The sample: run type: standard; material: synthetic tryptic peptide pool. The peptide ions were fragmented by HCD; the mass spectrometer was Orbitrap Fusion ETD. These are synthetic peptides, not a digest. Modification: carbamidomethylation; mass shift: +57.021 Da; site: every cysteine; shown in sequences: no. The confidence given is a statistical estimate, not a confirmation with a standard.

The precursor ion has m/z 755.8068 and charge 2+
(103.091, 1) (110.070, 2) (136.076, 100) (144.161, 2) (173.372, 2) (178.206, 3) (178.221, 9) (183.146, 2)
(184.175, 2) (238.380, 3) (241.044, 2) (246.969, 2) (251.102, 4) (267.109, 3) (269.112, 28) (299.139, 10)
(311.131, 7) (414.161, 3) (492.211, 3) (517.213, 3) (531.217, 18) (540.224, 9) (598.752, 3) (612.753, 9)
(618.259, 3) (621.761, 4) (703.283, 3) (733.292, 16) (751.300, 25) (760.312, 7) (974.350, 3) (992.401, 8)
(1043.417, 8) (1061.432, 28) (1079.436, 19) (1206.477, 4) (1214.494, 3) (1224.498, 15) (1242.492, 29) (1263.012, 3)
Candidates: {"EHGPNTDPSGSYYS": "90%"}
Modified residues: none; Elemental formula: C64H87N17O26; Monoisotopic mass: 1509.6008 Da; Share of listed intensity explained: 84%; Bonds covered: 6 of 13; Cleavage: one end was not made by the enzyme
Fragment assignments:
H immonium 110.070
Y immonium 136.076
y2-H2O 251.102
b2 267.109
y2 269.112
y3-H2O 414.161
int PSGSY 492.211
b5-H2O 517.213
b11-H2O^2 531.217
b11^2 540.224
b12-H2O^2 612.753
b6-H2O 618.259
b12^2 621.761
b13^2 703.283
b7-H2O 733.292
b7 751.300
y7 760.312
b10 992.401
b11-H2O 1061.432
b11 1079.436
a12 1214.494
b12-H2O 1224.498
b12 1242.492